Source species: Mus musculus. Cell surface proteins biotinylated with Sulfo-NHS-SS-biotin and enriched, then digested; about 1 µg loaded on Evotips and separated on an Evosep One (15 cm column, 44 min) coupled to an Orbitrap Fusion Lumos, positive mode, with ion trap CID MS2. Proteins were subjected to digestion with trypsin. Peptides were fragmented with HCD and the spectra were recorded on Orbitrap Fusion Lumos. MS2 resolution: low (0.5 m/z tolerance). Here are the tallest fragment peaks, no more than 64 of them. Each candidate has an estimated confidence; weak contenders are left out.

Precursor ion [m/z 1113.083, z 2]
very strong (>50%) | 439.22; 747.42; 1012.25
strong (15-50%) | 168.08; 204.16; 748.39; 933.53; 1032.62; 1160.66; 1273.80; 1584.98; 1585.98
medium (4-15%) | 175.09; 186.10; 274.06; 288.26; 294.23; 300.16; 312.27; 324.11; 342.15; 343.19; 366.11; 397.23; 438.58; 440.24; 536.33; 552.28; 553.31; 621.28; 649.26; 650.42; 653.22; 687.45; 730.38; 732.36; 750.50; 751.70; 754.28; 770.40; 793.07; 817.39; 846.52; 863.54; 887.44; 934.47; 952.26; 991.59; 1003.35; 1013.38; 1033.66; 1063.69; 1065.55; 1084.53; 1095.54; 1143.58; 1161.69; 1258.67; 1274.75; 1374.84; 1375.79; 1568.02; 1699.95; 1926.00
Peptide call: SDPPEDPLTLQVSVPPHQLR
Reliability: confident, 99%
Explained intensity: 62%; Cleavages seen: 15 of 19; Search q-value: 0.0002
Peak assignments:
  186.10 b2-NH3
  288.26 y2
  300.16 b3
  397.23 b4
  536.33 y4-NH3
  553.31 y4
  650.42 y5
  730.38 y6-NH3
  747.42 y6
  748.39 y6 isotope
  793.07 y14++
  846.52 y7
  933.53 y8
  1012.25 y18++
  1032.62 y9
  1033.66 y9 isotope
  1065.55 b10
  1143.58 y10-NH3
  1160.66 y10
  1161.69 y10 isotope
  1273.80 y11
  1374.84 y12
  1375.79 y12 isotope
  1568.02 y14-NH3
  1584.98 y14
  1585.98 y14 isotope
  1699.95 y15
  1926.00 y17